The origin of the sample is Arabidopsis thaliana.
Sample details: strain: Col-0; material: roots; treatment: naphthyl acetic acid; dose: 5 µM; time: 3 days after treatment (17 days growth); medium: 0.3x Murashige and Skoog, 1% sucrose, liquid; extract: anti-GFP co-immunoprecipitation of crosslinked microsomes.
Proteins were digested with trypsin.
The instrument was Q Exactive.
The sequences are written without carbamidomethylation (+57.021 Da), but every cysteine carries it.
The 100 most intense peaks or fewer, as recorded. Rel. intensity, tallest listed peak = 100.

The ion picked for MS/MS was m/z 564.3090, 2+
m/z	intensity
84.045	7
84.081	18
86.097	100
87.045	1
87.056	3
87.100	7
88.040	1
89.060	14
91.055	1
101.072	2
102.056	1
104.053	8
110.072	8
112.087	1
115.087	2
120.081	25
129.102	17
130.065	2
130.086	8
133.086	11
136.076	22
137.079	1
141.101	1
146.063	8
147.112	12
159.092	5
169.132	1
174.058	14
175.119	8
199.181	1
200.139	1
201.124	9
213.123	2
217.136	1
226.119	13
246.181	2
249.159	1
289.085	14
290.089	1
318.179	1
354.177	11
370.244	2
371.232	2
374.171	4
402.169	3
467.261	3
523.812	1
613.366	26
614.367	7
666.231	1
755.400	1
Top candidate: [Acetyl]-MDLIPQQLK
Probability correct: 98%
PTMs: acetylation on the N-terminus
Theoretical neutral mass: 1126.6056 Da
Mass error: -1.9 ppm
Matched intensity: 69%
Neutral mass: 1126.603 Da
Ions assigned: y1 +K 147.112 | y5 613.366 | b1 +[Acetyl]-M 174.058 | b2 +D 289.085 | b3 +L 402.169 | y1-H2O 129.102 | y1-NH3 130.086 | y3-H2O 370.244 | y3-NH3 371.232 | a1 146.063 | a3 374.171 | int. PQ 226.119 | int. PQQ 354.177 | int. IPQQ 467.261 | Imm-Q-NH3 84.045 | Imm-K-NH3 84.081 | Imm-L/I 86.097 | Imm-D 88.040 | Imm-Q 101.072 | Imm-M 104.053 | Imm-L/I iso1 87.100 | b2 iso1 290.089 | y5 iso1 614.367